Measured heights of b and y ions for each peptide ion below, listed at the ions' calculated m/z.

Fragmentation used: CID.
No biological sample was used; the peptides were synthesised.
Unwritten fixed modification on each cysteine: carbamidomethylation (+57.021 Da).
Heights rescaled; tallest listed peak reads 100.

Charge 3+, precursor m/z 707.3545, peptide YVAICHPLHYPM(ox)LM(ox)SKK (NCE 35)
263.139 ... 14 = b2
334.176 ... 8 = b3
362.240 ... 3 = y3
421.205 ... 6 = b7++
433.727 ... 8 = y7++
447.260 ... 8 = b4
515.259 ... 8 = y8++
546.276 ... 17 = b9++
583.788 ... 11 = y9++
607.291 ... 14 = b5
622.359 ... 50 = y5
627.808 ... 22 = b10++
640.331 ... 11 = y10++
676.334 ... 64 = b11++
744.350 ... 8 = b6
757.386 ... 17 = y12++
769.395 ... 8 = y6
806.394 ... 11 = b13++
837.402 ... 53 = y13++
841.403 ... 8 = b7
866.447 ... 25 = y7
879.912 ... 6 = b14++
893.944 ... 50 = y14++
923.428 ... 8 = b15++
929.462 ... 100 = y15++
954.487 ... 6 = b8
978.996 ... 11 = y16++
987.475 ... 19 = b16++
1029.511 ... 3 = y8
1091.546 ... 3 = b9
1254.609 ... 6 = b10

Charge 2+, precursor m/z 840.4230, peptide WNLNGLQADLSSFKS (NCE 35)
301.130 ... 23 = b2
381.213 ... 13 = y3
392.198 ... 3 = y7++
414.214 ... 13 = b3
427.716 ... 13 = y8++
468.245 ... 33 = y4
528.257 ... 13 = b4
548.288 ... 10 = y10++
555.277 ... 50 = y5
576.798 ... 7 = y11++
585.278 ... 17 = b5
668.361 ... 57 = y6
690.362 ... 47 = y13++
698.362 ... 37 = b6
747.383 ... 13 = y14++
783.388 ... 57 = y7
787.902 ... 100 = b14++
826.421 ... 33 = b7
854.425 ... 60 = y8
897.458 ... 20 = b8
982.484 ... 70 = y9
1012.485 ... 20 = b9
1095.568 ... 17 = y10
1125.569 ... 27 = b10
1152.589 ... 53 = y11
1212.601 ... 13 = b11
1266.632 ... 53 = y12
1299.633 ... 7 = b12
1379.717 ... 53 = y13
1446.701 ... 20 = b13
1493.759 ... 7 = y14

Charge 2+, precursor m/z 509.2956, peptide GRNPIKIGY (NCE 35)
182.081 ... 12 = y1
214.130 ... 4 = b2
239.103 ... 9 = y2
269.658 ... 1 = b5++
297.186 ... 1 = y5++
328.173 ... 10 = b3
333.706 ... 2 = b6++
352.187 ... 12 = y3
390.248 ... 100 = b7++
418.759 ... 33 = b8++
425.226 ... 1 = b4
480.282 ... 13 = y4
538.310 ... 39 = b5
666.405 ... 58 = b6
690.419 ... 7 = y6
779.489 ... 8 = b7
804.461 ... 4 = y7
836.510 ... 3 = b8

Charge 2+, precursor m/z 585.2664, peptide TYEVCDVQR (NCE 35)
175.119 ... 2 = y1
265.118 ... 34 = b2
303.178 ... 10 = y2
339.155 ... 2 = y5++
394.161 ... 31 = b3
402.246 ... 6 = y3
453.211 ... 8 = y7++
493.229 ... 21 = b4
517.273 ... 18 = y4
534.743 ... 7 = y8++
653.260 ... 5 = b5
677.304 ... 69 = y5
768.287 ... 4 = b6
776.372 ... 59 = y6
867.355 ... 5 = b7
905.415 ... 100 = y7
995.414 ... 7 = b8

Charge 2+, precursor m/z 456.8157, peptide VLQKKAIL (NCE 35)
132.102 ... 2 = y1
213.160 ... 46 = b2
245.186 ... 9 = y2
334.726 ... 2 = b6++
350.739 ... 31 = y6++
391.268 ... 77 = b7++
407.281 ... 100 = y7++
444.318 ... 19 = y4
469.313 ... 3 = b4
572.413 ... 38 = y5
597.408 ... 10 = b5
668.445 ... 15 = b6
700.472 ... 76 = y6
781.529 ... 18 = b7
813.556 ... 5 = y7

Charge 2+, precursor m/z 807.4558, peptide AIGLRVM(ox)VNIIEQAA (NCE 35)
289.151 ... 2 = y3
418.193 ... 2 = y4
511.335 ... 2 = b5
531.277 ... 4 = y5
542.321 ... 6 = b10++
598.863 ... 5 = b11++
610.404 ... 1 = b6
644.361 ... 2 = y6
663.384 ... 10 = b12++
715.395 ... 2 = y13++
727.413 ... 37 = b13++
757.439 ... 4 = b7
758.404 ... 6 = y7
762.932 ... 100 = b14++
771.937 ... 4 = y14++
856.507 ... 6 = b8
857.473 ... 4 = y8
970.550 ... 3 = b9
1004.508 ... 1 = y9
1083.634 ... 13 = b10
1103.577 ... 2 = y10
1196.718 ... 16 = b11
1325.761 ... 7 = b12

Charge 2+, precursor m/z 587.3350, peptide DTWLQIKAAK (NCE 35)
217.082 ... 3 = b2
218.150 ... 5 = y2
289.187 ... 16 = y3
329.716 ... 1 = y6++
386.258 ... 8 = y7++
403.161 ... 17 = b3
417.282 ... 15 = y4
443.245 ... 1 = b7++
478.764 ... 2 = b8++
479.298 ... 49 = y8++
514.282 ... 4 = b9++
516.245 ... 14 = b4
530.366 ... 100 = y5
644.304 ... 7 = b5
658.425 ... 59 = y6
757.388 ... 14 = b6
771.509 ... 73 = y7
885.483 ... 2 = b7
956.520 ... 8 = b8
957.588 ... 22 = y8
1027.557 ... 18 = b9

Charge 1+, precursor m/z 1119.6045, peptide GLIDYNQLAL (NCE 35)
399.224 ... 1 = b4
558.325 ... 4 = y5
562.287 ... 2 = b5
676.330 ... 4 = b6
721.388 ... 4 = y6
804.389 ... 20 = b7
836.415 ... 2 = y7
917.473 ... 47 = b8
949.499 ... 4 = y8
988.510 ... 100 = b9

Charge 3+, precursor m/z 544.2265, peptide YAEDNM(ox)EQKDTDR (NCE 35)
235.108 ... 10 = b2
364.150 ... 2 = b3
391.194 ... 1 = y3
479.177 ... 2 = b4
506.221 ... 1 = y4
576.751 ... 10 = y9++
634.315 ... 17 = y5
698.786 ... 100 = y11++
728.780 ... 2 = b12++
734.304 ... 28 = y12++

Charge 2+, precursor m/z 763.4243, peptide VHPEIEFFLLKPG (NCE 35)
237.135 ... 20 = b2
301.187 ... 7 = y3
411.250 ... 1 = y7++
414.271 ... 1 = y4
463.230 ... 1 = b4
500.250 ... 2 = b8++
527.355 ... 2 = y5
556.792 ... 8 = b9++
576.314 ... 3 = b5
613.334 ... 3 = b10++
645.361 ... 8 = y11++
674.424 ... 2 = y6
677.382 ... 24 = b11++
705.357 ... 4 = b6
713.890 ... 5 = y12++
725.908 ... 6 = b12++
821.492 ... 2 = y7
852.425 ... 3 = b7
950.535 ... 2 = y8
999.493 ... 8 = b8
1063.619 ... 2 = y9
1112.578 ... 17 = b9
1225.662 ... 43 = b10
1289.714 ... 100 = y11
1353.757 ... 30 = b11

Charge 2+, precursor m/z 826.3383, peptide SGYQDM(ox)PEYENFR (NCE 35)
308.124 ... 2 = b3
322.187 ... 3 = y2
436.230 ... 11 = y3
551.210 ... 9 = b5
565.273 ... 18 = y4
672.780 ... 11 = y10++
698.245 ... 25 = b6
728.336 ... 14 = y5
754.312 ... 15 = y11++
782.822 ... 1 = y12++
857.379 ... 2 = y6
924.340 ... 5 = b8
954.432 ... 100 = y7
1087.404 ... 8 = b9
1101.467 ... 21 = y8
1216.494 ... 26 = y9
1330.489 ... 3 = b11
1344.552 ... 2 = y10
1477.558 ... 2 = b12